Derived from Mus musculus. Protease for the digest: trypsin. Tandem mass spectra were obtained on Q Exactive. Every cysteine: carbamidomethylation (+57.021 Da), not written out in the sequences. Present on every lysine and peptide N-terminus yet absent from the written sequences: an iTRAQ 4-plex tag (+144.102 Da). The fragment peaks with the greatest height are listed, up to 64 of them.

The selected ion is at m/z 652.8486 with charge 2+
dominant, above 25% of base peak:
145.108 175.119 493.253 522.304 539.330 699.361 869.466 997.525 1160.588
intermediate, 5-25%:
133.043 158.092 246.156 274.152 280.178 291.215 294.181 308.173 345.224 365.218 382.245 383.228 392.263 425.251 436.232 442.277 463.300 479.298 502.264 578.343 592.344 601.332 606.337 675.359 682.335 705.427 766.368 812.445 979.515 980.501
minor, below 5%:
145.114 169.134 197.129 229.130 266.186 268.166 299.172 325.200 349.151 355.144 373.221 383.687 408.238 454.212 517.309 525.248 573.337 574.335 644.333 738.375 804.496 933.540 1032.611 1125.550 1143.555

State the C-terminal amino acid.
Arginine, R.

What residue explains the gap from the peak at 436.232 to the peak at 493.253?
The match is glycine (G): gap 57.021, residue mass 57.021.

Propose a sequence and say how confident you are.
YQGICPPVAR
Estimated probability: 99%
Next best: none

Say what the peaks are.
y1+ +R at 175.119, y2+ +A at 246.156, y3+ +V at 345.224, y4+ +P at 442.277, y5+ +P at 539.330, y6+ +C at 699.361, y7+ +I at 812.445, y8+ +G at 869.466, y9+ +Q at 997.525, b1+ +Y at 308.173, b2+ +Q at 436.232, b3+ +G at 493.253, b4+ +I at 606.337, b5+ +C at 766.368, y1-NH3+ at 158.092, y2-NH3+ at 229.130, y4-NH3+ at 425.251, y5-NH3+ at 522.304, y6-NH3+ at 682.335, y9-NH3+ at 980.501, a1+ at 280.178, a2+ at 408.238, a4+ at 578.343, a5+ at 738.375, precursor-NH3++ at 644.333, PV-CO internal at 169.134, PV internal at 197.129, PVA internal at 268.166, PPV internal at 294.181, QGI internal at 299.172, CPP internal at 355.144, PPVA internal at 365.218, CPPV internal at 454.212, C(cam) immonium at 133.043, intact tag at 145.108

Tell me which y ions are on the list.
y1, y2, y3, y4, y5, y6, y7, y8 and y9.

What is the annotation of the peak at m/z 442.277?
Peak m/z 442.277 -> y4+: the last 4 residues (PVAR), charge 1+.

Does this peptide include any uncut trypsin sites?
None were missed.